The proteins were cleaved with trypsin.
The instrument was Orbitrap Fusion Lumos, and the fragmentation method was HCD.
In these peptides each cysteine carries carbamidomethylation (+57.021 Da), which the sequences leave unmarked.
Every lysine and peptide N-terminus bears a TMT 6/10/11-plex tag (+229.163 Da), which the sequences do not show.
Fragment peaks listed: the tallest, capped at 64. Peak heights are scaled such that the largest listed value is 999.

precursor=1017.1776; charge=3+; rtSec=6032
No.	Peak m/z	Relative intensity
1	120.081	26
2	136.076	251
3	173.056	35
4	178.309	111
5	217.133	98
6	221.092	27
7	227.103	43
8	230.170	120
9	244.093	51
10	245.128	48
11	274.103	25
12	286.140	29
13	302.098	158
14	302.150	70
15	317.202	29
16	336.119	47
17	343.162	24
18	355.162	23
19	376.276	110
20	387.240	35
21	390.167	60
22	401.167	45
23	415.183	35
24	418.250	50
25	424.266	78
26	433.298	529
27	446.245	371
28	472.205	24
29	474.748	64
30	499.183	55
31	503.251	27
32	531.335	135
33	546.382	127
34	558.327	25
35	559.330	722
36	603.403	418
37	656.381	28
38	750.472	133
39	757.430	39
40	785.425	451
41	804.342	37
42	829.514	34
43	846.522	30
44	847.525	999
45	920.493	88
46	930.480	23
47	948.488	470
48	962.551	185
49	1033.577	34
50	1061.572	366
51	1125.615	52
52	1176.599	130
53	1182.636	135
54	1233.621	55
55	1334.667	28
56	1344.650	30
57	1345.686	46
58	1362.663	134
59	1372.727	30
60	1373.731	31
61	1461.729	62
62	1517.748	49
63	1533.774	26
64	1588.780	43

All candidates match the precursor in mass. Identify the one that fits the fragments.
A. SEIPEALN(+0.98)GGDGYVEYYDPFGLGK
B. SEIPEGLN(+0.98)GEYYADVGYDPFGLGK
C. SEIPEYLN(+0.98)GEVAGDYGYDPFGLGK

C

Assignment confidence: 0.99
Explained peaks:
| m/z | ion |
|---|---|
| 120.081 | Imm-F |
| 136.076 | Imm-Y |
| 173.056 | N(+0.98)G internal |
| 217.133 | PF-28 internal |
| 221.092 | YG internal |
| 227.103 | PE internal |
| 230.170 | whole tag |
| 244.093 | AGD internal |
| 245.128 | PF internal |
| 286.140 | LN(+0.98)G internal |
| 302.098 | N(+0.98)GE internal |
| 302.150 | PFG internal |
| 317.202 | b1 |
| 336.119 | GDY internal |
| 343.162 | VAGD internal |
| 376.276 | y1 |
| 390.167 | PEY internal |
| 401.167 | N(+0.98)GEV internal |
| 415.183 | LN(+0.98)GE internal |
| 418.250 | a2 |
| 424.266 | y6^2 |
| 433.298 | y2 |
| 446.245 | b2 |
| 499.183 | DYGY internal |
| 503.251 | IPEY internal |
| 531.335 | a3 |
| 546.382 | y3 |
| 559.330 | b3 |
| 603.403 | y4 |
| 656.381 | b4 |
| 750.472 | y5 |
| 757.430 | a5 |
| 785.425 | b5 |
| 847.525 | y6 |
| 920.493 | a6 |
| 930.480 | b6-18 |
| 948.488 | b6 |
| 962.551 | y7 |
| 1033.577 | a7 |
| 1061.572 | b7 |
| 1125.615 | y8 |
| 1176.599 | b8 |
| 1182.636 | y9 |
| 1233.621 | b9 |
| 1334.667 | a10 |
| 1344.650 | b10-18 |
| 1362.663 | b10 |
| 1461.729 | b11 |
| 1517.748 | y12 |
| 1588.780 | y13 |